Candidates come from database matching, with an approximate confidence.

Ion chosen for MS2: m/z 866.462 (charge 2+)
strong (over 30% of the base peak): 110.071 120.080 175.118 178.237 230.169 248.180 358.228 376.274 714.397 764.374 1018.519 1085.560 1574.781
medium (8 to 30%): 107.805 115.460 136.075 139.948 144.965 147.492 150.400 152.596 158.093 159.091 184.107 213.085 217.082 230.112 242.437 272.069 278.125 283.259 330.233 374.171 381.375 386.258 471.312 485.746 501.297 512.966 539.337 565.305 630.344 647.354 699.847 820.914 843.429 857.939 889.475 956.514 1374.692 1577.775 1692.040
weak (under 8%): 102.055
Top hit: [TMT6plex]-QLQDELEMLVER
P(correct): 0.99
Runners-up: none found
Elemental formula: C71[13C]4H127N18[15N]O25S | Monoisotopic mass: 1730.9076 Da | Bonds covered: 7 of 11 | Species: Felis catus | Residues whose order the peaks leave open: Q3-D4, M8-E11
Annotated peaks:
102.055: imm(E)
158.093: y1-NH3
175.118: y1
230.169: intact tag
330.233: a1
358.228: b1
374.171: internal LEM
471.312: b2
647.354: y5
714.397: b4
843.429: b5
857.939: prec-NH3(2+)
889.475: y7
956.514: b6
1018.519: y8
1085.560: b7
1374.692: y11

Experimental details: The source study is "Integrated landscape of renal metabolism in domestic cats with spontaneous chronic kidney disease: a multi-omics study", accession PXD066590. This one is from Felis catus. Sample conditions: material: kidney cortex. Protein cleavage by trypsin. The measurements were made on Orbitrap Fusion Lumos.